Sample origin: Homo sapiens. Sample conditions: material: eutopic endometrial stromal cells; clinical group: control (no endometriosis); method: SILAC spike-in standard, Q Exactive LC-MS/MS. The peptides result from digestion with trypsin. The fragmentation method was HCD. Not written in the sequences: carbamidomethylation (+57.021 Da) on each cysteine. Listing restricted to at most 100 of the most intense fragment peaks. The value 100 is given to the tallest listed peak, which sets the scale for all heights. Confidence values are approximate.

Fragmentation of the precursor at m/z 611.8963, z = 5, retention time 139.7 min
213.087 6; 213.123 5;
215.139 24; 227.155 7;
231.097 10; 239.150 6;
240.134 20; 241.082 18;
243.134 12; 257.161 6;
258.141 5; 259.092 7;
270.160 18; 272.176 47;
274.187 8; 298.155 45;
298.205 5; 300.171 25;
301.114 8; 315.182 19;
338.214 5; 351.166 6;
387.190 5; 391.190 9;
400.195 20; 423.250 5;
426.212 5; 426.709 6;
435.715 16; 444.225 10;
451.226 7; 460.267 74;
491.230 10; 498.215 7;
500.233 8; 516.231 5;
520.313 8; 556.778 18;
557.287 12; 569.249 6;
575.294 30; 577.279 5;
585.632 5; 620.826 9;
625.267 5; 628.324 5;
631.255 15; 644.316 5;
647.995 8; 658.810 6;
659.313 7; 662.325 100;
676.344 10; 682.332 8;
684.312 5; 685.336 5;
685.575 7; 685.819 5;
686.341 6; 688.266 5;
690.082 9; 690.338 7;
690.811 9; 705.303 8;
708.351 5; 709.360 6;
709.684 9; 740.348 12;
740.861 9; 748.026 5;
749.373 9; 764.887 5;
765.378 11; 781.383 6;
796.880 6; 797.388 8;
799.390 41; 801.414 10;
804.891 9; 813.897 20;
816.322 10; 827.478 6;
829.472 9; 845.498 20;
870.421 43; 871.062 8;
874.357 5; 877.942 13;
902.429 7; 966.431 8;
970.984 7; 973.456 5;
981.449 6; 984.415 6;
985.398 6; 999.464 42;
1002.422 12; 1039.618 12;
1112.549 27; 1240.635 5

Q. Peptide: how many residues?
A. 24 residues in total.

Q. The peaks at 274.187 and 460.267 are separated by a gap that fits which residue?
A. Difference 186.080, in line with tryptophan (W) (residue mass 186.079).

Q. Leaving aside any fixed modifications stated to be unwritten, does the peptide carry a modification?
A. No modification to report.

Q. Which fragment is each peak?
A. y2 +VR (274.187), y3 +W (460.267), y4 +D (575.294), y5 +S (662.325), y6 +H (799.390), y6^2 (400.195), y7 +A (870.421), y7^2 (435.715), y8 +E (999.464), y8^2 (500.233), y9 +L (1112.549), y9^2 (556.778), y10 +K (1240.635), y10^2 (620.826), y12^2 +EQ (749.373), y13^2 +E (813.897), y14^2 +K (877.942), y14^3 (585.632), y15^2 +W (970.984), y16^3 +Q (690.338), b2 +LW (300.171), y2-17 (257.161), y4-18 (557.287), y5-18 (644.316), y6-18^2 (391.190), y7-18^2 (426.709), y8-18^2 (491.230), y11-17^2 (676.344), y12-17^2 (740.861), y13-18^2 (804.891), b6-18 (797.388), a2 (272.176), internal LE-28 (215.139), internal EE-28 (231.097), internal EE-18 (241.082), internal LE (243.134), internal EE (259.092), internal DGQ (301.114), internal WK (315.182), internal KEE (387.190), internal WKE-18 (426.212), internal WKE (444.225), internal LEAH (451.226), internal KEEE (516.231)

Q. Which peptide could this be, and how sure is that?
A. LWKEEEDGQWKEEQKLEAHSDWVR, high, 99%

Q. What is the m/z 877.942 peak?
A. It is y14^2 at m/z 877.942: the last 14 residues (KEEQKLEAHSDWVR), charge 2+.

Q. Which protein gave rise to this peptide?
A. Protein SEC13 homolog (SEC13, P55735), residues 193 to 216.

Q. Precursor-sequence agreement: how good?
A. A theoretical m/z of 611.8967 puts the error at -0.7 ppm.

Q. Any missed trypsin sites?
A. The chain stayed uncut after K3, K11 and K15, which makes 3.